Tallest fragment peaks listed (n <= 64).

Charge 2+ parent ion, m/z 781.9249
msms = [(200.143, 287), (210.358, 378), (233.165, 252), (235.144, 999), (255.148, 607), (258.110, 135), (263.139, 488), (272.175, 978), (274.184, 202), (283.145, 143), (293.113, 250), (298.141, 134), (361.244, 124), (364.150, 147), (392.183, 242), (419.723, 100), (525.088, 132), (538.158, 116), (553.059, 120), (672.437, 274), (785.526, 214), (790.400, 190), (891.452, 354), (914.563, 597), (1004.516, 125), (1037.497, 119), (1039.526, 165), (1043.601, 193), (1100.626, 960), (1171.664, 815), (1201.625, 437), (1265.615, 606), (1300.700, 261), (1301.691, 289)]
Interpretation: VYEAGEEITVALLR
ID confidence: 99%
Modified residues: none
Share of listed intensity explained: 48%
Backbone bonds with an ion: 7 of 13
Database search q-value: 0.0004
Peak annotations: [(235.144, "a2"), (263.139, "b2"), (293.113, "int(YE)"), (364.150, "int(YEA)"), (392.183, "b3"), (672.437, "y6"), (785.526, "y7"), (914.563, "y8"), (1043.601, "y9"), (1100.626, "y10"), (1171.664, "y11"), (1300.700, "y12")]

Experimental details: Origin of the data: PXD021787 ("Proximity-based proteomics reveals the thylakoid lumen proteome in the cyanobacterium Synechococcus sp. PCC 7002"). Organisms in this study: Synechococcus sp. and Picosynechococcus sp. PCC 7002. Conditions of this sample: strain: PCC 7002; material: cells; medium: A+ medium, 37 °C, continuous light; treatment: biotin-phenol 2.5 mM 30 min then H2O2 10 mM 1 min (APEX2 labelling); extract: streptavidin enrichment of biotinylated proteins, on-bead trypsin digest. Digest: trypsin. The experiment used Q Exactive HF-X as its mass spectrometer. Where isotope peaks gave a fragment's charge, it was converted to its singly charged m/z.